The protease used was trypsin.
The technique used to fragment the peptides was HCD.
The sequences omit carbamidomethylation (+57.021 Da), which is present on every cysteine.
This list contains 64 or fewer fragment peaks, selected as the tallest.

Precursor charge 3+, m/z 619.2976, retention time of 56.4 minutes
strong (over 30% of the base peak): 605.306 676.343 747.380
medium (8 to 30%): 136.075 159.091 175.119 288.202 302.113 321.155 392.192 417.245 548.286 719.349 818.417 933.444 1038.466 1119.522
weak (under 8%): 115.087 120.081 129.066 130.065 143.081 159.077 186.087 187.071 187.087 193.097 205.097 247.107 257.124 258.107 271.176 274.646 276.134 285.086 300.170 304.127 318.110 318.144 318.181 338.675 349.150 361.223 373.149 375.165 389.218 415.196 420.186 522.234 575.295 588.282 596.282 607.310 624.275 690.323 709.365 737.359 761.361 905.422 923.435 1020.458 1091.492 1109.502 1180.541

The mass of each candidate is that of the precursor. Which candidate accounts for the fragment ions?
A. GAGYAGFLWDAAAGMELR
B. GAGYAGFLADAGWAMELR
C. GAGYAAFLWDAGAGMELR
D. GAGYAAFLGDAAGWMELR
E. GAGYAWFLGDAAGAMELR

Answer: A

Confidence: 99%
Peak assignments: 175.12: y1, 288.20: y2, 417.25: y3, 548.29: y4, 274.65: y4 2+, 605.31: y5, 676.34: y6, 338.68: y6 2+, 747.38: y7, 818.42: y8, 933.44: y9, 1119.52: y10, 129.07: b2, 186.09: b3, 349.15: b4, 420.19: b5, 624.28: b7, 737.36: b8, 923.44: b9, 1038.47: b10, 1109.50: b11, 1180.54: b12, 271.18: y2-NH3, 588.28: y5-NH3, 719.35: b8-H2O, 905.42: b9-H2O, 1020.46: b10-H2O, 1091.49: b11-H2O, 321.16: a4, 392.19: a5, 596.28: a7, 709.37: a8, 115.09: int. AA-CO, 143.08: int. AA, 159.08: int. DA-CO, 187.07: int. DA, 205.10: int. GF, 258.11: int. DAA, 276.13: int. AGF, 300.17: int. LW, 302.11: int. WD, 318.11: int. GME, 318.18: int. GFL, 373.15: int. WDA, 389.22: int. AGFL, 415.20: int. LWD, 120.08: immonium F, 136.08: immonium Y, 159.09: immonium W